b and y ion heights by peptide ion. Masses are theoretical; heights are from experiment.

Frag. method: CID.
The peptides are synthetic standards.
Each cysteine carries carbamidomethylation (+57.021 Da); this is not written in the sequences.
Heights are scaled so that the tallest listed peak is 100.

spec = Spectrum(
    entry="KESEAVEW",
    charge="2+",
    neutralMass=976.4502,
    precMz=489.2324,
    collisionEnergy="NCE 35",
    mz=[773.3676, 644.3250, 205.0972, 334.1397, 545.2566, 474.2195, 433.2082, 387.1874, 504.2453, 633.2878, 720.3199, 258.1448, 322.6661, 345.1768],
    intensity=[100, 74, 53, 31, 11, 10, 9, 7, 4, 3, 3, 2, 2, 2],
    label=["b7", "b6", "y1", "y2", "b5", "b4", "y3", "b7++", "y4", "y5", "y6", "b2", "b6++", "b3"]
)

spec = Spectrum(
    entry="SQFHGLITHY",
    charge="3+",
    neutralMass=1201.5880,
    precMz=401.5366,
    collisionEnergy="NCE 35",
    mz=[494.2560, 216.0979, 533.2719, 420.1878, 703.3774, 558.2853, 182.0812, 335.6690, 511.2643],
    intensity=[100, 12, 7, 6, 4, 3, 2, 2, 2],
    label=["y8++", "b2", "y4", "y3", "y6", "y9++", "y1", "b6++", "b9++"]
)

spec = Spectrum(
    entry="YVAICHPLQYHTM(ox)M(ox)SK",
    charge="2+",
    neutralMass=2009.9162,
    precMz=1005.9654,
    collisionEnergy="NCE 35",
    mz=[1267.5809, 744.3497, 929.3856, 874.8995, 1404.6399, 629.2633, 924.4337, 954.4866, 1082.5452, 839.3809, 932.9126, 1382.6674, 1564.6705, 766.3222, 782.8389, 1245.6085, 528.2156, 841.4025, 889.3966, 1057.4441, 702.8235, 1630.7505, 1677.7546, 1170.5282, 1483.7151, 334.1761, 477.7469, 607.2908],
    intensity=[100, 58, 50, 44, 31, 22, 22, 22, 22, 19, 19, 17, 17, 14, 14, 14, 11, 11, 11, 11, 8, 8, 8, 6, 6, 3, 3, 3],
    label=["y10", "b6", "y7", "y14++", "y11", "y5", "y15++", "b8", "b9", "y13++", "b15++", "b11", "y12", "y6", "y12++", "b10", "y4", "b7", "b14++", "y8", "y11++", "b13", "y13", "y9", "b12", "b3", "b8++", "b5"]
)

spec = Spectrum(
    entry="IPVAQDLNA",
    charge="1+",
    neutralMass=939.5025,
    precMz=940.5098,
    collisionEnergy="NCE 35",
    mz=[851.4622, 624.3351, 737.4192, 827.4258, 631.3046, 509.3082, 560.2675, 381.2496, 730.3730, 310.2125, 317.1819, 432.2089],
    intensity=[100, 63, 47, 25, 21, 16, 9, 6, 3, 2, 1, 1],
    label=["b8", "b6", "b7", "y8", "y6", "b5", "y5", "b4", "y7", "b3", "y3", "y4"]
)

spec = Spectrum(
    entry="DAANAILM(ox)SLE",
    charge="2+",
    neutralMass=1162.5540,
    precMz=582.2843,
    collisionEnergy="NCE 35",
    mz=[608.2960, 556.2725, 495.2119, 1016.5081, 443.1885, 721.3801, 669.3566, 816.3920, 348.1765, 903.4241, 792.4172, 906.4601, 261.1445, 372.1514, 258.1085, 187.0713],
    intensity=[100, 72, 36, 32, 18, 17, 15, 15, 10, 10, 6, 6, 5, 4, 3, 2],
    label=["y5", "b6", "y4", "b10", "b5", "y6", "b7", "b8", "y3", "b9", "y7", "y8", "y2", "b4", "b3", "b2"]
)

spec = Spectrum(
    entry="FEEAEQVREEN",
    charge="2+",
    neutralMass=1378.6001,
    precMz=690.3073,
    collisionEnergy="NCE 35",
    mz=[624.2806, 547.2471, 833.3676, 646.3155, 559.7593, 774.3741, 903.4166, 1103.4963, 277.1183, 989.4687, 606.2406, 974.4537, 734.2991, 1247.5538, 477.1980, 616.7731, 406.1609, 1118.5112, 552.2518, 487.7305, 391.1460, 495.2380, 262.1034],
    intensity=[100, 68, 35, 31, 29, 24, 21, 18, 17, 15, 14, 14, 12, 12, 11, 11, 9, 9, 8, 6, 3, 3, 2],
    label=["b10++", "y4", "b7", "y5", "b9++", "y6", "y7", "y9", "b2", "b8", "b5", "y8", "b6", "b10", "b4", "y10++", "b3", "b9", "y9++", "y8++", "y3", "b8++", "y2"]
)

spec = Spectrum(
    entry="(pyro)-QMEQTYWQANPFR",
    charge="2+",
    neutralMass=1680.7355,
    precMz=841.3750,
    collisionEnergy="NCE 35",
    mz=[918.4581, 419.2401, 533.2831, 1149.4669, 732.3787, 950.3713, 604.3202, 764.2920, 1263.5099, 601.2286, 1081.5214, 1182.5691, 655.8174, 1078.4298, 720.3387, 785.8590, 500.1810, 322.1874, 372.1224, 1507.6311, 1360.5626, 459.7327, 591.7881, 1439.6703],
    intensity=[100, 91, 71, 67, 63, 49, 46, 33, 28, 23, 21, 13, 11, 8, 7, 6, 5, 3, 3, 3, 2, 1, 1, 1],
    label=["y7", "y3", "y4", "b9", "y6", "b7", "y5", "b6", "b10", "b5", "y8", "y9", "y10++", "b8", "y11++", "y12++", "b4", "y2", "b3", "b12", "b11", "y7++", "y9++", "y11"]
)

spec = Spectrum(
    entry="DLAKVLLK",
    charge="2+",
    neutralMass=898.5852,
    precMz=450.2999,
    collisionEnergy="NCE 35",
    mz=[671.4814, 392.7864, 753.4869, 600.4443, 229.1183, 336.2444, 428.2504, 472.3493, 147.1128, 640.4028, 373.2809, 260.1969, 527.3188, 300.1554, 377.2471, 320.7050],
    intensity=[100, 99, 35, 31, 29, 28, 22, 21, 18, 18, 16, 9, 9, 7, 7, 3],
    label=["y6", "y7++", "b7", "y5", "b2", "y6++", "b4", "y4", "y1", "b6", "y3", "y2", "b5", "b3", "b7++", "b6++"]
)

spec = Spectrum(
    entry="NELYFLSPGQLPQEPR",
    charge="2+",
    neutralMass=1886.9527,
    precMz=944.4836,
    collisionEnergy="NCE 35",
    mz=[1021.4989, 1108.5746, 626.3256, 1262.6416, 867.4247, 739.4097, 780.3926, 1221.6586, 1368.7271, 1149.5575, 667.3086, 1616.7955, 357.1768, 520.2402, 822.9409, 1531.7904, 766.3988, 924.4897, 272.1717, 401.2143, 1487.7529],
    intensity=[100, 65, 59, 33, 29, 20, 19, 15, 15, 11, 7, 7, 5, 5, 5, 5, 4, 4, 2, 2, 2],
    label=["b9", "y10", "y5", "b11", "b7", "y6", "b6", "y11", "y12", "b10", "b5", "b14", "b3", "b4", "y14++", "y13", "y13++", "y8", "y2", "y3", "b13"]
)

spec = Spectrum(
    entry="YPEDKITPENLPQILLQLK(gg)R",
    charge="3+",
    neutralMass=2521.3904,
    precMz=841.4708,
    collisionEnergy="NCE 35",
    mz=[611.8851, 771.4835, 884.5676, 658.3995, 1222.7631, 1300.6420, 997.6517, 530.3409, 417.2568, 633.2878, 746.3719, 889.0201, 650.8246, 819.9223, 876.4644, 763.3803, 1009.6097, 933.0064, 1174.6466, 594.2826, 847.4196, 1125.7102, 505.1929, 668.4272, 1067.1232, 1131.6444, 1187.5579, 945.5622, 997.0356, 725.4487, 1073.5150, 1053.5778, 390.1660, 699.3510, 1180.1708, 424.2134, 499.3295, 537.2611, 563.3588, 789.9699, 944.4724, 1525.7533, 442.7874, 1335.8470],
    intensity=[100, 65, 55, 54, 54, 41, 36, 24, 17, 15, 15, 15, 14, 14, 14, 13, 13, 11, 11, 10, 9, 9, 8, 8, 8, 7, 7, 6, 6, 5, 5, 4, 3, 3, 3, 2, 2, 2, 2, 2, 2, 2, 1, 1],
    label=["y9++", "y5", "y6", "y4", "y9", "b11", "y7", "y3", "y2", "b5", "b6", "y14++", "b11++", "b14++", "b15++", "b13++", "y16++", "b16++", "b19++", "b10++", "b7", "y8", "b4", "y10++", "y17++", "y18++", "b10", "y15++", "b17++", "y11++", "b9", "b18++", "b3", "b12++", "y19++", "b7++", "y7++", "b9++", "y8++", "y12++", "b8", "b13", "y6++", "y10"]
)

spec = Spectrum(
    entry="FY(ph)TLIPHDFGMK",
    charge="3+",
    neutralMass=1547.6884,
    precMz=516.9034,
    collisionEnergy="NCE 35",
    mz=[416.1945, 831.3818, 605.2371, 367.6682, 579.8024, 472.7366, 391.1053, 482.2432, 597.2701, 701.3173, 701.7987, 718.3212, 734.3290, 492.1530, 476.7201, 534.2335, 636.2784, 335.1747, 529.2786, 607.7678, 815.3739, 944.4658, 1271.5497, 299.1387, 147.1128],
    intensity=[100, 48, 37, 36, 33, 26, 25, 24, 24, 23, 22, 20, 19, 18, 14, 12, 10, 3, 3, 3, 3, 3, 3, 2, 1],
    label=["y7++", "y7", "b4", "y6++", "y10++", "y8++", "b2", "y4", "y5", "y11++", "b11++", "b5", "y6", "b3", "b7++", "b8++", "b10++", "y3", "y9++", "b9++", "b6", "y8", "b10", "y5++", "y1"]
)

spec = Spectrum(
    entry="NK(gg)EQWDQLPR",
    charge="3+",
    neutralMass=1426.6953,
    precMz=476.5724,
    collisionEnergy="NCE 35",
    mz=[458.2014, 513.3143, 272.1717, 385.2558, 357.1881, 628.3413, 522.2307, 536.2645, 578.7727, 400.6879, 407.7140, 614.2892, 314.6743, 486.2307, 657.3335, 800.3686, 175.1190, 257.1608, 814.4206, 915.3955, 307.6483, 627.2991],
    intensity=[100, 58, 42, 42, 33, 27, 26, 24, 23, 18, 18, 16, 13, 6, 6, 6, 5, 5, 3, 3, 2, 2],
    label=["b6++", "y4", "y2", "y3", "b2", "y5", "b7++", "y8++", "b8++", "b5++", "y6++", "b4", "y5++", "b3", "y9++", "b5", "y1", "y4++", "y6", "b6", "b4++", "b9++"]
)